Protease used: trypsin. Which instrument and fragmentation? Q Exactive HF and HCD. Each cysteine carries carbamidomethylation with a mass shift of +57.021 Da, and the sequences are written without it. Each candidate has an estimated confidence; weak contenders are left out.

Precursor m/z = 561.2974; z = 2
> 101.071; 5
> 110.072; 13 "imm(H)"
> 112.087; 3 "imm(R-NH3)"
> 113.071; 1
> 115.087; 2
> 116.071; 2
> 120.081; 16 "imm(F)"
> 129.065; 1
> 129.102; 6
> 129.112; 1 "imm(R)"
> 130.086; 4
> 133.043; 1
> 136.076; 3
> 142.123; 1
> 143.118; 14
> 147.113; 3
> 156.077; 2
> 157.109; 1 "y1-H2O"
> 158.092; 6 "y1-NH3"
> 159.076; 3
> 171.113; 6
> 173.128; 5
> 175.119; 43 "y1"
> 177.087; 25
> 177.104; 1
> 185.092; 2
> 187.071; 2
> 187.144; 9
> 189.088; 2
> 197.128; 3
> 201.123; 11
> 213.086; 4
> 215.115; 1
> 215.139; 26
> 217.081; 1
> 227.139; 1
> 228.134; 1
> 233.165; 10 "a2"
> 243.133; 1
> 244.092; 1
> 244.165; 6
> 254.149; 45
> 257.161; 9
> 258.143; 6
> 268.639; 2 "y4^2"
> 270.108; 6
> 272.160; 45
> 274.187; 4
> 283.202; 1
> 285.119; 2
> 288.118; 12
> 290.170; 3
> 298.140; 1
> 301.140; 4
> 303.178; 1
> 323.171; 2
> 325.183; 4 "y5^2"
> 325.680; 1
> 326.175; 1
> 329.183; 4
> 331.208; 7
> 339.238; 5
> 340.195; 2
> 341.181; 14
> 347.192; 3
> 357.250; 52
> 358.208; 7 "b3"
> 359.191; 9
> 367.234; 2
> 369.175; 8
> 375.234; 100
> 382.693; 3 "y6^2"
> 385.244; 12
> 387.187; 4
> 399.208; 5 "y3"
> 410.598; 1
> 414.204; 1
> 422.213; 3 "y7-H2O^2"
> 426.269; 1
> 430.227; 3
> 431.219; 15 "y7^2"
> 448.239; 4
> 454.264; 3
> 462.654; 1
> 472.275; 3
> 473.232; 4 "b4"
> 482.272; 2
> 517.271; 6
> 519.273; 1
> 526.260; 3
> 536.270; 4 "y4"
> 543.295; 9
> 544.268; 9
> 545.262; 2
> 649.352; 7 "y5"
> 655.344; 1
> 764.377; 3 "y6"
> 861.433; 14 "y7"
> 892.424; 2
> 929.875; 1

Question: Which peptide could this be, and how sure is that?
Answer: FLPN[+0.9840]LHSHR (99%)